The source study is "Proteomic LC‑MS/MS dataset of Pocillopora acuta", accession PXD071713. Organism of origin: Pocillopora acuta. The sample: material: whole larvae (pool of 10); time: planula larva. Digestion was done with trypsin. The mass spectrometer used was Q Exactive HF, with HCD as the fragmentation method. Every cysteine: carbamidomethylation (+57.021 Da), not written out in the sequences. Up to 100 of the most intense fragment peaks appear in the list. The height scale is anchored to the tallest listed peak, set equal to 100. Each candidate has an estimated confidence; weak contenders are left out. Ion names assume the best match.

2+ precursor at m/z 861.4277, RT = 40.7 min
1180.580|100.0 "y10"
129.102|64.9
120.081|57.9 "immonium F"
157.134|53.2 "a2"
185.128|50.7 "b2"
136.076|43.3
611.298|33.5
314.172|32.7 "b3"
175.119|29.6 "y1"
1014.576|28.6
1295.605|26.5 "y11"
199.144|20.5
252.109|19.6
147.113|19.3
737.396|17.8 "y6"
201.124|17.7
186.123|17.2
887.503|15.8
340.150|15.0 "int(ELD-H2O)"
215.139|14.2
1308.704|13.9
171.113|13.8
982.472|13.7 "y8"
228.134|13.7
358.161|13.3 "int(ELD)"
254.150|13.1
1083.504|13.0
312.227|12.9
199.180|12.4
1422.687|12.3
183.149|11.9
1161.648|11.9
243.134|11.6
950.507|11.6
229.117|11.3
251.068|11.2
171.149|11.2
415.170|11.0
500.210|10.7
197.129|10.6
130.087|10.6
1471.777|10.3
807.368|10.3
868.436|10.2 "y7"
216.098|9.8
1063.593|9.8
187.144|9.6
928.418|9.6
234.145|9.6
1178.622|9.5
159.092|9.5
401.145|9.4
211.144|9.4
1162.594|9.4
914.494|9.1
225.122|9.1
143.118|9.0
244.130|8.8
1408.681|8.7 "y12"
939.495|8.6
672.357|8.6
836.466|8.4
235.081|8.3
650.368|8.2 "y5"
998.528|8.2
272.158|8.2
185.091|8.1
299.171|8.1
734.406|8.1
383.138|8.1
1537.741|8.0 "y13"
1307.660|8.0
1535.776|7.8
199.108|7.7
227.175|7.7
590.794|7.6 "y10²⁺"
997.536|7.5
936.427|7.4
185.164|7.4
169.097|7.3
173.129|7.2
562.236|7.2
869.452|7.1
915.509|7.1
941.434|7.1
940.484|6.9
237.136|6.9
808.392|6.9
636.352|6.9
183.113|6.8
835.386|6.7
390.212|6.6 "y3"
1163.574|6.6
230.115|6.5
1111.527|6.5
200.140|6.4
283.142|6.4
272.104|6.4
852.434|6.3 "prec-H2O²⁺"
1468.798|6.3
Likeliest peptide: AIELDPTNMSFLTNR (0.99)
PTMs: none
Formula: C74H120N20O25S
Monoisotopic mass: 1720.8454 Da
Precursor mass error: -2.7 ppm
Matched intensity: 33%
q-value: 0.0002
From protein: Stress-induced-phosphoprotein 1 (PMEA_00022670, A0AAU9XH26)
Position in protein: 260-274